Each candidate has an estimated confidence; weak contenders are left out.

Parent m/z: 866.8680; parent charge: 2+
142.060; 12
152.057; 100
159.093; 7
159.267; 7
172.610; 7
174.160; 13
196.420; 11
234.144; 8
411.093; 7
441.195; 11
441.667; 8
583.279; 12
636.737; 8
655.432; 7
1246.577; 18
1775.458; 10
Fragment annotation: 234.144 [y2] | 583.279 [y5] | 1246.577 [y10]
Sequences that fit: {"NPC(+57.02)DPQYFQSFDSK": "60%"}

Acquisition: The sample was taken from Caenorhabditis elegans. Experimental condition: material: whole worm lysate, RNA bait pulldown; time: gravid adult; medium: NGM plates with E. coli HB101. The digesting enzyme was trypsin. Source instrument: Q Exactive. Note that fragments of known charge are reported as if singly charged.